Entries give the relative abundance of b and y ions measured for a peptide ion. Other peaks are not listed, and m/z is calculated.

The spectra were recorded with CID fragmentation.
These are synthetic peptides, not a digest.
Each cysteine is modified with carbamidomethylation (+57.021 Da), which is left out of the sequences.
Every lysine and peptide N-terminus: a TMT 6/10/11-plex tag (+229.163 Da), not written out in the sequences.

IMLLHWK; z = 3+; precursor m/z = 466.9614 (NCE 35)
343.254 0.02 = b1+
350.211 0.45 = y3++
376.276 0.35 = y1+
406.753 0.03 = y4++
419.265 0.50 = b5++
474.295 0.03 = b2+
512.304 0.08 = b6++
562.355 1.00 = y2+
587.379 0.22 = b3+
699.414 0.12 = y3+
700.463 0.77 = b4+
837.522 0.04 = b5+

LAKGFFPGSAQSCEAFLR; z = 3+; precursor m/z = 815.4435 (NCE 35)
288.203 0.02 = y2+
343.254 0.12 = b1+
386.278 0.09 = b3++
414.291 0.24 = b2+
435.271 0.05 = y3+
441.711 0.04 = y7++
488.323 1.00 = b5++
505.740 0.03 = y8++
506.309 0.26 = y4+
541.258 0.01 = y9++
561.857 0.93 = b6++
610.384 0.07 = b7++
613.285 0.02 = y11++
635.351 0.09 = y5+
638.895 0.24 = b8++
661.812 0.50 = y12++
682.411 0.35 = b9++
717.929 0.34 = b10++
735.346 0.13 = y13++
771.549 0.09 = b3+
781.958 0.75 = b11++
795.382 0.20 = y6+
825.474 0.11 = b12++
828.571 0.09 = b4+
882.414 0.35 = y7+
905.490 0.08 = b13++
970.011 0.42 = b14++
975.639 0.26 = b5+
1005.530 0.33 = b15++
1010.472 0.21 = y8+
1016.020 0.18 = y16++
1051.538 0.43 = y17++
1079.064 0.22 = b16++
1081.510 0.19 = y9+
1122.708 0.40 = b6+
1135.606 0.15 = b17++
1168.542 0.12 = y10+
1225.563 0.16 = y11+
1276.782 0.01 = b8+
1322.616 0.81 = y12+
1363.814 0.01 = b9+
1434.851 0.01 = b10+
1469.684 0.12 = y13+
1616.753 0.02 = y14+
1673.774 0.04 = y15+

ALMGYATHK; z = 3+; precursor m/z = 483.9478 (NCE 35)
257.171 0.80 = y2++
301.207 0.03 = b1+
307.695 0.36 = y3++
343.213 0.19 = y4++
376.276 1.00 = y1+
414.291 0.05 = b2+
424.745 0.04 = y5++
453.256 0.07 = y6++
513.335 0.79 = y2+
518.776 0.03 = y7++
537.784 0.14 = b8++
545.332 0.09 = b3+
575.318 0.04 = y8++
602.353 0.49 = b4+
614.382 0.33 = y3+
685.419 0.09 = y4+
765.417 0.45 = b5+
836.454 0.42 = b6+
937.501 0.31 = b7+

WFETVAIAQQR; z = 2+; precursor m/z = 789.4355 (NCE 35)
303.178 0.04 = y2+
343.701 0.02 = y6++
393.235 0.04 = y7++
416.250 0.57 = b1+
431.236 0.06 = y3+
502.273 0.23 = y4+
563.318 0.30 = b2+
615.357 0.20 = y5+
686.394 0.53 = y6+
692.361 0.68 = b3+
785.463 0.01 = y7+
793.408 0.20 = b4+
886.510 0.67 = y8+
892.477 0.39 = b5+
963.514 0.79 = b6+
1015.553 0.54 = y9+
1076.598 0.49 = b7+
1147.635 0.26 = b8+
1162.621 1.00 = y10+
1275.693 0.08 = b9+
1403.752 0.12 = b10+